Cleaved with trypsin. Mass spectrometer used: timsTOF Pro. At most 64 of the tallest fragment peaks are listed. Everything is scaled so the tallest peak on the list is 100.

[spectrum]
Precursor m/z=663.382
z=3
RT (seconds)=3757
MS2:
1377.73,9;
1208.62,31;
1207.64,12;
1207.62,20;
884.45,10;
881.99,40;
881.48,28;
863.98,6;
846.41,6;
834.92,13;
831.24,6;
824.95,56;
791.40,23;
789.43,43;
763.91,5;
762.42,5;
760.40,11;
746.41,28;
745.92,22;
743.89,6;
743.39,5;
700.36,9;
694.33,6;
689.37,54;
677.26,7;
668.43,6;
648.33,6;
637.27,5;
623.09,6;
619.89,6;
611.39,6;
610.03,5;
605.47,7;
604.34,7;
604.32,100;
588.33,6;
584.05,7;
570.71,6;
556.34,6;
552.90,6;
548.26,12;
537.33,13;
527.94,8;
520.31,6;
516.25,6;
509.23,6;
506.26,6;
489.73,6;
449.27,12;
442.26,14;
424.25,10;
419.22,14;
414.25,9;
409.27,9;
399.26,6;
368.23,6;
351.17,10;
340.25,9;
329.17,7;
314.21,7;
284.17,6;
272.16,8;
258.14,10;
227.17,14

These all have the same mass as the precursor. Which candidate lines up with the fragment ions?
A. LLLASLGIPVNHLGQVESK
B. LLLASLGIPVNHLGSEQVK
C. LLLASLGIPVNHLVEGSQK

C.

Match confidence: firm
Peak assignments: 604.32 y11^2 | 824.95 y16^2 | 689.37 y13^2 | 789.43 y15^2 | 746.41 y14^2 iso1 | 881.48 y17^2 | 745.92 y14^2 | 227.17 b2 | 419.22 y4 | 548.26 y5 | 1207.64 y11 | 760.40 y7 | 424.25 internal IPVN | 258.14 y2-NH3 | 1377.73 y13 | 340.25 b3 | 272.16 internal LAS | 668.43 b7 | 506.26 y9^2 | 743.39 y7-NH3